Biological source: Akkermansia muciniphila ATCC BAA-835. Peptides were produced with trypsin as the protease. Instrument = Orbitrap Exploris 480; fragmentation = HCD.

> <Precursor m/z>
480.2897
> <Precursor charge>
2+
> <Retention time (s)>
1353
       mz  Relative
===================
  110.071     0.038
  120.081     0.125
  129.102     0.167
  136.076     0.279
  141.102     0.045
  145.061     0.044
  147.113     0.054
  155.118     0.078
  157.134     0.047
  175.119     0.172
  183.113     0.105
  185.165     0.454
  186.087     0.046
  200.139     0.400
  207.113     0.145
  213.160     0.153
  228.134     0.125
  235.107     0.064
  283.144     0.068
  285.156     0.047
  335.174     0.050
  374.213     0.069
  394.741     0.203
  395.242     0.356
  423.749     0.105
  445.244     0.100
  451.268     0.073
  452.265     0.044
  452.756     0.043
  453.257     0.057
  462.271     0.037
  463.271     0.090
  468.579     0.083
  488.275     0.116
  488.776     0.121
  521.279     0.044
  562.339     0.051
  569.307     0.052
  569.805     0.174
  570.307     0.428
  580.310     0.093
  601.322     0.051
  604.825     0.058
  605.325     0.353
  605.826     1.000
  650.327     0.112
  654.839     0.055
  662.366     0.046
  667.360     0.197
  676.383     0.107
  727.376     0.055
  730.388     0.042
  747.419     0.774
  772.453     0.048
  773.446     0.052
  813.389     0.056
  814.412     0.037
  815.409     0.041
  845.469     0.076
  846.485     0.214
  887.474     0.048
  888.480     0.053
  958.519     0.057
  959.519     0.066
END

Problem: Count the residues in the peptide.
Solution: 9 residues long.

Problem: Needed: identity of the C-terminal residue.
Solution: Lysine, i.e. K.

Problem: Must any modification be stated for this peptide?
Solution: No.

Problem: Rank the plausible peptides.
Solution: IVANVKGMK
Confidence in the match: high
Next best: nothing close

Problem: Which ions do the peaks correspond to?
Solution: {"129.10": "y1-H2O", "147.11": "y1", "185.17": "a2", "213.16": "b2", "285.16": "internal VAN", "335.17": "y3", "374.21": "y7^2+", "423.75": "y8^2+", "463.27": "y4", "562.34": "y5", "676.38": "y6", "730.39": "y7-NH3", "747.42": "y7", "846.49": "y8"}

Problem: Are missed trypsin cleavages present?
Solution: Missed cleavages: 1; C-terminal to K6.

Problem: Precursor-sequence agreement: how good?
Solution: We calculate m/z 480.2890, so the error is +1.5 ppm.

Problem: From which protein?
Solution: Chaperonin GroEL (groEL, B2UKV8), residues 463 to 471.